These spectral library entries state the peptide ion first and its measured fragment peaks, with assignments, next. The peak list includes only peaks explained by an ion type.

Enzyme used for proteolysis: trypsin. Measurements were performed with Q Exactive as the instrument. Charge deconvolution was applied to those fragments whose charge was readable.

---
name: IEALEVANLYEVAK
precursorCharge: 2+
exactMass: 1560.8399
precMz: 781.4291
MZ: [243.133, 314.169, 215.138, 907.483, 1006.550, 1135.592, 185.128, 136.075, 157.133, 129.102, 147.112, 836.445, 609.322, 218.149, 201.086, 317.216, 446.258, 443.212, 130.086, 201.123, 299.167, 186.087, 102.055, 427.250, 722.402, 342.200, 413.240, 399.259, 293.112, 296.159, 1248.664, 171.112, 229.117, 285.156, 200.138, 228.134, 392.178, 391.197, 406.196, 143.117, 520.236, 183.076, 225.123, 173.092, 211.107, 556.293, 462.233, 505.262]
I: [1000, 787, 502, 302, 204, 200, 199, 197, 196, 174, 163, 144, 141, 138, 111, 95, 92, 91, 88, 86, 80, 77, 72, 68, 65, 60, 58, 58, 56, 53, 51, 46, 42, 40, 40, 36, 32, 32, 30, 29, 26, 26, 25, 24, 23, 19, 18, 18]
ann: ["b2", "b3", "a2", "y8", "y9", "y10", "int(AL)", "imm Y", "int(AL-CO)", "y1-H2O", "y1", "y7", "y5", "y2", "int(EA)", "y3", "y4", "int(EALE)", "y1-NH3", "y2-NH3", "int(ANL)", "int(AN)", "imm E", "b4", "y6", "int(LEV)", "int(ALEV)", "a4", "int(YE)", "b3-H2O", "y11", "int(VA)", "int(EV)", "int(VAN)", "y2-H2O", "int(NL)", "int(YEV)", "int(NLY)", "int(LYE)", "int(VA-CO)", "int(NLYE)", "int(EA-H2O)", "b2-H2O", "int(EA-CO)", "int(EV-H2O)", "b5", "int(ANLY)", "int(LYEV)"]
Match confidence: confident, 99%

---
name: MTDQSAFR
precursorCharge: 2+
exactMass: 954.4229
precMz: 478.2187
MZ: [723.337, 104.053, 608.312, 120.080, 824.386, 480.254, 205.099, 175.118, 591.285, 233.094, 393.219, 305.159, 322.185, 158.091, 101.071, 706.310, 330.112, 306.143, 215.083, 806.368, 157.108]
I: [1000, 753, 681, 630, 546, 485, 452, 402, 207, 178, 124, 109, 109, 89, 88, 52, 51, 47, 44, 43, 35]
ann: ["y6", "imm M", "y5", "imm F", "y7", "y4", "a2", "y1", "y5-NH3", "b2", "y3", "y2-NH3", "y2", "y1-NH3", "imm Q", "y6-NH3", "b3-H2O", "int(SAF)", "b2-H2O", "y7-H2O", "y1-H2O"]
Match confidence: confident, 99%

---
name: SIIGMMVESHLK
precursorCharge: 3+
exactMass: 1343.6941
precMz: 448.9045
MZ: [173.128, 104.053, 201.123, 712.397, 110.071, 613.329, 843.438, 484.285, 129.102, 302.153, 1031.494, 171.113, 147.112, 161.074, 130.086, 189.069, 397.255, 203.121, 354.139, 225.098, 143.118, 251.150, 260.196, 336.129, 235.093, 223.155, 338.181, 320.110, 453.207, 467.223, 263.088, 231.115, 595.315, 422.222, 197.104, 102.055]
I: [1000, 285, 165, 165, 150, 135, 123, 87, 84, 63, 63, 61, 59, 52, 47, 45, 43, 40, 37, 33, 32, 31, 30, 29, 27, 26, 25, 22, 21, 20, 18, 15, 14, 13, 13, 11]
ann: ["a2", "imm M", "b2", "y6", "imm H", "y5", "y7", "y4", "y1-H2O", "int(IGM)", "y9", "int(IG)", "y1", "int(GM-CO)", "y1-NH3", "int(GM)", "y3", "int(MV-CO)", "int(ESH)", "int(SH)", "int(IG-CO)", "int(HL)", "y2", "int(ESH-H2O)", "int(MM-CO)", "int(HL-CO)", "int(SHL)", "int(GMM)", "int(VESH)", "int(ESHL)", "int(MM)", "int(MV)", "y5-H2O", "y7++", "int(SH-CO)", "imm E"]
Match confidence: confident, 99%